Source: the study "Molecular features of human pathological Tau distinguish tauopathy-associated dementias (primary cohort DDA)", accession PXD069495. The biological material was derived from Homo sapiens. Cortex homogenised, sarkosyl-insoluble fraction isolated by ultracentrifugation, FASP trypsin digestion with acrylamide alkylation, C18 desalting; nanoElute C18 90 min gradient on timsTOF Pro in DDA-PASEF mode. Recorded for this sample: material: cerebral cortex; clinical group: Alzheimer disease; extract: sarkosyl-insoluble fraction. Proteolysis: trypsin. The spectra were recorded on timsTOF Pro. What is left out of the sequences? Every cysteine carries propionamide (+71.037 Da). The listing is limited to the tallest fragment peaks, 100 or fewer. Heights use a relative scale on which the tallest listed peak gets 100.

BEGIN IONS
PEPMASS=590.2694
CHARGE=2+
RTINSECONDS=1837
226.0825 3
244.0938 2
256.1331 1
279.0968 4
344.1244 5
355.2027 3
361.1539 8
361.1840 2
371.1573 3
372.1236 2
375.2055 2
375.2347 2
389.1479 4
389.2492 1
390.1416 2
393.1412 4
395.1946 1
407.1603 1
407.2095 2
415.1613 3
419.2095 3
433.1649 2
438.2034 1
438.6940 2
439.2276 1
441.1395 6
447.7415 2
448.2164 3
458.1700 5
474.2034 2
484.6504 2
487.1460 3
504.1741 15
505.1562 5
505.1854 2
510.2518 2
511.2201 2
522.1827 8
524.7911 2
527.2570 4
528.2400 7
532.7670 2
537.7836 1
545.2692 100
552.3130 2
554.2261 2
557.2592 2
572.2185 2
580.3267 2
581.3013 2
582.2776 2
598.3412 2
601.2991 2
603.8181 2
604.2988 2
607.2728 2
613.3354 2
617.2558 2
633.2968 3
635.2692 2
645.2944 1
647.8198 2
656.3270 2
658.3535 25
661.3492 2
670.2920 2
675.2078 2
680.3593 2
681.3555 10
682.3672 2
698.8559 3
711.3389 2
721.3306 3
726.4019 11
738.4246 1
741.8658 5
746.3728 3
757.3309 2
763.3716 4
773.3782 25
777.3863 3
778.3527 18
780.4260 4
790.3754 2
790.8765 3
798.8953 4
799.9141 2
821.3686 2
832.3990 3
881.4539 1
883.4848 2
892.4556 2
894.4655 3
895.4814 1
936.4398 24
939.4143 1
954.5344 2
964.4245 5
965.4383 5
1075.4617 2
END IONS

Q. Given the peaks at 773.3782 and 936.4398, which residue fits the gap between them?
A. The difference is 163.0616, which corresponds to tyrosine (Y), residue mass 163.0633.

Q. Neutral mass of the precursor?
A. That works out to 1178.524 Da: (m/z − 1.00728) × 2.

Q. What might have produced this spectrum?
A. ENYDIPSADR
Est. probability: 99%
Other contenders: n/a

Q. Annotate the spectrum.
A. y3 (361.18), y4 (448.22), y5 (545.27), y6 (658.35), y7 (773.38), y8 (936.44), b2 (244.09), b3 (407.16), b4 (522.18), b5 (635.27), y5-H2O (527.26), y5-NH3 (528.24), b2-H2O (226.08), b3-H2O (389.15), b4-H2O (504.17), b4-NH3 (505.16), b5-H2O (617.26), a5 (607.27), int(YD) (279.10), int(PSAD) (371.16), int(NYD) (393.14)

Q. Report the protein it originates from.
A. Ubiquitin-like modifier-activating enzyme 1 (UBA1, P22314), residues 871 to 880.

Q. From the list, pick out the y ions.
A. y3, y4, y5, y6, y7 and y8.

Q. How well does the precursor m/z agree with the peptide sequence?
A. From the calculated m/z, 590.2675, an error of +3.3 ppm follows.

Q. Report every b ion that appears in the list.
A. b2, b3, b4 and b5.